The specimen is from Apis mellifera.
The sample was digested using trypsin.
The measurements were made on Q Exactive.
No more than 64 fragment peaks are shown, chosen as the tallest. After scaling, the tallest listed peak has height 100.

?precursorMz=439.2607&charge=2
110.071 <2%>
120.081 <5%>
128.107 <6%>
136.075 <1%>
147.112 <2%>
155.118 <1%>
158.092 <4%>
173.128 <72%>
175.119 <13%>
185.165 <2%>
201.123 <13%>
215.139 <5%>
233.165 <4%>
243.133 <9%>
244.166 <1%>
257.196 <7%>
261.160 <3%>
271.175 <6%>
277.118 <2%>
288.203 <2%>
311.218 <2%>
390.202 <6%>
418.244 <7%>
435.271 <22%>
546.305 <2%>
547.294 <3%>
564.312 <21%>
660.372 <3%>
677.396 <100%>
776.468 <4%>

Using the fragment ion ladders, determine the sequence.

With m/z 439.2607 and charge 2+, the precursor has a neutral mass of 876.507 Da.

Starting from water plus a proton (19.018), the y series reads from the C-terminus:
y1 175.119: +156.101 = R
y2 288.203: +113.084 = L/I
y3 435.271: +147.068 = F
y4 564.312: +129.041 = E
y5 677.396: +113.084 = L/I
y6 776.468: +99.072 = V
Beyond the last y ion, up to the whole peptide (MH+): 101.05 = T

Record: peptide TVLEFLR, matched; mass 876.507 Da, calculated. Telling L from I takes more than these masses.

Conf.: confident, 99%
What each peak is: 677.396 (y5); 173.128 (a2); 435.271 (y3); 564.312 (y4); 175.119 (y1); 201.123 (b2); 243.133 (int. LE); 418.244 (y3-NH3); 390.202 (int. LEF); 271.175 (y2-NH3); 215.139 (int. LE-CO); 120.081 (immonium F); 158.092 (y1-NH3); 233.165 (int. FL-CO); 776.468 (y6); 660.372 (y5-NH3); 261.160 (int. FL); 288.203 (y2); 546.305 (y4-H2O); 277.118 (int. EF)